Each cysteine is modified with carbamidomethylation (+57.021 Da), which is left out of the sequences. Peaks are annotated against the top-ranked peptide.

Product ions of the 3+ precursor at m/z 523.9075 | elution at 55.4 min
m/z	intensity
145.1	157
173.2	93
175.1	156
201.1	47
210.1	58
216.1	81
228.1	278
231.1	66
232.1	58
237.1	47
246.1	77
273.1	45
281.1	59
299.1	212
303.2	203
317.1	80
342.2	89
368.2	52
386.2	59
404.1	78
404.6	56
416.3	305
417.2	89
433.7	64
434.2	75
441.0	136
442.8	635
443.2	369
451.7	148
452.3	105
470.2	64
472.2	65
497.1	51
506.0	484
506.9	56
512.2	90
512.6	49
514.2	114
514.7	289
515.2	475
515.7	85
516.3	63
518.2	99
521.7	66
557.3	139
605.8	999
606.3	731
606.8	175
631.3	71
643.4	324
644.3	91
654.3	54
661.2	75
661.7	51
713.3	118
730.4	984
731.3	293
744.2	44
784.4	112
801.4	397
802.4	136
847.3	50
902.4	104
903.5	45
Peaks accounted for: 145.1 is b2, 175.1 is y1, 273.1 is y2-NH3, 342.2 is b4-H2O, 521.7 is y8(2+), 557.3 is y9(2+), 605.8 is y10(2+), 654.3 is y5, 713.3 is y12(2+), 801.4 is b8, 802.4 is b8+i
Proposed peptides:
  SGSQPACLDHVQDR, 99%
Molecular formula: C62H100N22O24S | Mass error: +0.3 ppm | Backbone bonds with an ion: 7 of 13 | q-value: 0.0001 | Taxon: Mus musculus

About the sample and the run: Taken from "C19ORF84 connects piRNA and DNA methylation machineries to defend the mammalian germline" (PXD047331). This one is from Mus musculus. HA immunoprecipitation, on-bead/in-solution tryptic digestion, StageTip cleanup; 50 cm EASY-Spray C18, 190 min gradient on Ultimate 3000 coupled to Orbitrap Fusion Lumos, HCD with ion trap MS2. The protease used was trypsin. Fragment spectra were generated by HCD and measured on Orbitrap Fusion Lumos. The fragment scans are low resolution (about ±0.5 m/z).